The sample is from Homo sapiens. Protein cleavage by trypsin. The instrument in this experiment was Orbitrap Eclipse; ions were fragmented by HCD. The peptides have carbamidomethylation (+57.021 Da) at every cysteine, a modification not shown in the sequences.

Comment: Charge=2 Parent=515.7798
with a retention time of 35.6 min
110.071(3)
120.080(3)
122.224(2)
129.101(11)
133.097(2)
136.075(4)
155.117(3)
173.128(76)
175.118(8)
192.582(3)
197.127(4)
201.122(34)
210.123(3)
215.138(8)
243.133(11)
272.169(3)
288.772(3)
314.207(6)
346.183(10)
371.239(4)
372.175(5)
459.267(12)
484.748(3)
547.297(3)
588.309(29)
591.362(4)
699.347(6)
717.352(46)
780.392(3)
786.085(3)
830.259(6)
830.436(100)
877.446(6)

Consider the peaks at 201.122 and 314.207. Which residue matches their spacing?
The separation is 113.085, consistent with leucine or isoleucine (L/I) at residue mass 113.084.

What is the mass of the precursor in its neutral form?
Subtract 1.00728 from the m/z and multiply the result by 2: 1029.545 Da.

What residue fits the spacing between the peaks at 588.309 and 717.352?
The separation is 129.043, consistent with glutamate (E) at residue mass 129.043.

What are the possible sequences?
- TVLEEIGNR - near certain

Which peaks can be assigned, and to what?
173.128 is a2, 175.118 is y1, 201.122 is b2, 215.138 is internal-LE-CO, 243.133 is internal-LE, 314.207 is b3, 346.183 is y3, 372.175 is internal-LEE, 459.267 is y4, 588.309 is y5, 699.347 is y6-H2O, 717.352 is y6, 830.436 is y7

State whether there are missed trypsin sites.
Missed sites: 0.

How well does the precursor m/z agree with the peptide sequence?
Theoretical m/z 515.7800; mass error -0.4 ppm.

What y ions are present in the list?
y1, y3, y4, y5, y6 and y7.